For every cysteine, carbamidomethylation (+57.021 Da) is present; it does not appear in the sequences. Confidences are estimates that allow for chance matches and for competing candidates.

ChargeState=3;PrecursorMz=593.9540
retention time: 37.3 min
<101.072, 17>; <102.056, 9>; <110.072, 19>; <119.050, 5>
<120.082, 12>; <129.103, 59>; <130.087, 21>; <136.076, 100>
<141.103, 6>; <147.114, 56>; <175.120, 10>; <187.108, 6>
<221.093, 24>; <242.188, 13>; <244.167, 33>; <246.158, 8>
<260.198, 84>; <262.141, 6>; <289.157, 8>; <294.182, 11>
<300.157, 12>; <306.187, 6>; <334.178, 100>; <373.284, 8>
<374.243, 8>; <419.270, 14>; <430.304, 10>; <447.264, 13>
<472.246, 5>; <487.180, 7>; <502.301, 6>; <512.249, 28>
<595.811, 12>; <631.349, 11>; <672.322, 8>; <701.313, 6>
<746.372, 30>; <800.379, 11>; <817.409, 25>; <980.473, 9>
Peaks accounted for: 136.08 is imm Y | 260.20 is y2 | 129.10 is y1-H2O | 147.11 is y1 | 746.37 is y6 | 817.41 is y7 | 130.09 is y1-NH3 | 101.07 is imm Q | 242.19 is y2-H2O | 631.35 is y5 | 800.38 is b7 | 102.06 is imm E | 980.47 is y8 | 374.24 is y3 | 672.32 is b6 | 487.18 is DEQN internal | 187.11 is a2 | 502.30 is y4 | 472.25 is b4
Putative peptide: VDKEAEQYADEQNIK, probability 0.99
Modifications: none
Share of listed intensity explained: 58%
Taxon: Candida albicans
Stretches of unproven order: V1-E4, A5-E6

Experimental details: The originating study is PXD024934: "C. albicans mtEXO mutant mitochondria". The sample derives from Candida albicans. The sample: material: isolated mitochondria; extract: FASP trypsin digest. Protein digestion was performed with trypsin. Mass spectrometer LTQ Orbitrap Elite, fragmentation HCD.